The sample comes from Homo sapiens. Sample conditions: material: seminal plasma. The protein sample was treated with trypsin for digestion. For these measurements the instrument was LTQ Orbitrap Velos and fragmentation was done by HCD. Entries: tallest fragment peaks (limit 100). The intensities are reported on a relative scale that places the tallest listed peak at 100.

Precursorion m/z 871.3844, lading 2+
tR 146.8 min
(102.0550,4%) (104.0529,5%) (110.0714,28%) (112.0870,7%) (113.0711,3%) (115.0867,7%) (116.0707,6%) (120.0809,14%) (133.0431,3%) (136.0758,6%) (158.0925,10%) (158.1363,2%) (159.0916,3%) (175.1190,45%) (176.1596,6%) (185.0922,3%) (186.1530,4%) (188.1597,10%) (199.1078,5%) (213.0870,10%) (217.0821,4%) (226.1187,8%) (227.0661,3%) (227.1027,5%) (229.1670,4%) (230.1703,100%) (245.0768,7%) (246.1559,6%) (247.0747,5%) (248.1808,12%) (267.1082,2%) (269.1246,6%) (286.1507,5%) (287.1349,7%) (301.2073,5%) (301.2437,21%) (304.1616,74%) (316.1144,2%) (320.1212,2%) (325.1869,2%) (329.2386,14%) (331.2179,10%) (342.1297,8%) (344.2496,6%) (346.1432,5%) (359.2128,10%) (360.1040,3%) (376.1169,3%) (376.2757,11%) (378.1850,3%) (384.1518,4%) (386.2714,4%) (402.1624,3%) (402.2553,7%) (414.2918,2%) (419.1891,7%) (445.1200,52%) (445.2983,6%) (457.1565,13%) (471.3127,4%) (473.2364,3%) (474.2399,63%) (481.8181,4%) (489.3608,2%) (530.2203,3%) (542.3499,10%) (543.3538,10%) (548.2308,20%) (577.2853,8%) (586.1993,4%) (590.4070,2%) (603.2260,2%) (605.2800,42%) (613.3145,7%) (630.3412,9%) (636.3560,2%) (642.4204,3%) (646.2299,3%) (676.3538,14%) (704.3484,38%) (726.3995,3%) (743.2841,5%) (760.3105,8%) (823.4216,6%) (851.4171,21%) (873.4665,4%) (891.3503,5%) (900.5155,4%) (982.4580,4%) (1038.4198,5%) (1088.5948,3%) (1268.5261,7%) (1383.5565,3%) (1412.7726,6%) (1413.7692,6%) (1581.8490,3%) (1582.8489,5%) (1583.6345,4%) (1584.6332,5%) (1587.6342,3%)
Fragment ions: 102.0550 imm(E), 104.0529 imm(M), 112.0870 imm(R-NH3), 120.0809 imm(F), 158.0925 y1-NH3, 175.1190 y1, 185.0922 int. PD-CO, 213.0870 int. PD, 217.0821 int. DE-CO, 227.0661 int. DE-H2O, 230.1703 tag ion, 245.0768 int. DE, 247.0747 int. DM, 286.1507 y2-H2O, 287.1349 y2-NH3, 304.1616 y2, 331.2179 a1, 342.1297 int. PDE, 346.1432 int. DMV, 359.2128 b1, 360.1040 int. DED, 378.1850 int. MVF, 402.1624 y3-NH3, 419.1891 y3, 457.1565 int. PDED, 474.2399 b2, 530.2203 y4-H2O, 548.2308 y4, 577.2853 a3, 586.1993 int. PDEDE, 605.2800 b3, 646.2299 y5-NH3, 676.3538 a4, 704.3484 b4, 743.2841 y6-NH3, 760.3105 y6, 823.4216 a5, 851.4171 b5, 891.3503 y7, 982.4580 b6, 1038.4198 y8, 1268.5261 y10, 1383.5565 y11
Peptide: [TMT6plex]-EDMVFMPDEDER, probability 0.99
Monoisotopic mass: 1740.7538 Da
Backbone bonds with an ion: 10 of 11
Protein: Protein-glutamine gamma-glutamyltransferase 4 (TGM4, P49221)
Protein's organism: Homo sapiens
Observed mass: 1740.754 Da